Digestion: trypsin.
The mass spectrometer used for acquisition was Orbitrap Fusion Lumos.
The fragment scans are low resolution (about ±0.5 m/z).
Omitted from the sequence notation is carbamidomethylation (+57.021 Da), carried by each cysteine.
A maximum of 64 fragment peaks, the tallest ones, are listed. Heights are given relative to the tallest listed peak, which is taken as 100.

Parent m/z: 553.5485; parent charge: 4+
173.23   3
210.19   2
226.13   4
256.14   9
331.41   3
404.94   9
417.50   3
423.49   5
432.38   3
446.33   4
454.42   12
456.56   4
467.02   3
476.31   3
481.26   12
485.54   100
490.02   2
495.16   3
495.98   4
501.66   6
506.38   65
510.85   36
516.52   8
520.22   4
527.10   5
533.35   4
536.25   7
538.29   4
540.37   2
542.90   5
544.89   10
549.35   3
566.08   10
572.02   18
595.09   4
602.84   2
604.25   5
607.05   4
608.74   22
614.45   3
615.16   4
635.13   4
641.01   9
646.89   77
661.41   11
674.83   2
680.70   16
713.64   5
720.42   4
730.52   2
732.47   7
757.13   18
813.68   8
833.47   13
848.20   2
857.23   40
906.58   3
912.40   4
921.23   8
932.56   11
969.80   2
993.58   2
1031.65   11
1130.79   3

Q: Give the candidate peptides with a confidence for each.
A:
#1 ATTPQSLSGTHVVVTAGATKER, 0.99

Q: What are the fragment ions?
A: {"y3": 432.38, "y4": 533.35, "y6": 661.41, "y6^2": 331.41, "y7": 732.47, "y8": 833.47, "y9": 932.56, "y10": 1031.65, "y10^2": 516.52, "y11": 1130.79, "y11^2": 566.08, "y14^2": 713.64, "y15^2": 757.13, "y16^2": 813.68, "y17^2": 857.23, "y17^3": 572.02, "y18^2": 921.23, "y19^3": 646.89, "b2": 173.23, "b3-18": 256.14, "b5-18": 481.26, "y20^3 or b14-18^2": 680.70}

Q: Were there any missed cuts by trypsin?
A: Number missed: 1, directly after K20.

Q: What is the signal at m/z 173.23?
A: That peak, m/z 173.23, is b2: the first 2 residues (AT), charge 1+.

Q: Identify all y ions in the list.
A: y3, y4, y6, y7, y8, y9, y10, y11, y14, y15, y16, y17, y18 and y19.

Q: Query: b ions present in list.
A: b2.